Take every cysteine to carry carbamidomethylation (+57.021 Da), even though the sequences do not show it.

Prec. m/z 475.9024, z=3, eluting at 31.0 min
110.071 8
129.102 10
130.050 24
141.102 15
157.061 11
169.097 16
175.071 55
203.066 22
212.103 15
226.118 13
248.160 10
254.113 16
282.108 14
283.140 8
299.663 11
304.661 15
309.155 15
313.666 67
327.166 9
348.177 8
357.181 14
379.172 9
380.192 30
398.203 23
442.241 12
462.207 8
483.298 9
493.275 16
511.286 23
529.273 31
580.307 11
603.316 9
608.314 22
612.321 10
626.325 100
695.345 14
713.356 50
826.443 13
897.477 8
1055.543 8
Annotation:
mz,ion
248.160,y2 +TK
442.241,y4 +GH
529.273,y5 +S
626.325,y6 +P
313.666,y6++
357.181,y7++ +S
826.443,y8 +L
897.477,y9 +A
1055.543,y11 +GT
612.321,y13++ +PA
203.066,b2 +DS
129.102,y1-H2O
608.314,y6-H2O
304.661,y6-H2O++
348.177,y7-H2O++
603.316,y13-H2O++
282.108,b3-H2O
175.071,a2
713.356,prec++
141.102,internal-PA-CO
169.097,internal-PA
226.118,internal-PAG
327.166,internal-PAGT
379.172,internal-PSGH
398.203,internal-PAGTA
511.286,internal-PAGTAL
110.071,imm H
Likeliest peptide: DSPAGTALSPSGHTK
Conf.: 0.99
Could also be: none close
Molecular formula: C59H96N18O23
Theoretical neutral mass: 1424.6896 Da
Error: -2.9 ppm
Organism: Homo sapiens
Measured neutral mass: 1424.685 Da
Residues the ladder does not order: D1-S2, P3-A4, G5-T6, G12-H13, T14-K15

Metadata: Species sampled: Homo sapiens. Precursor fragmentation: HCD.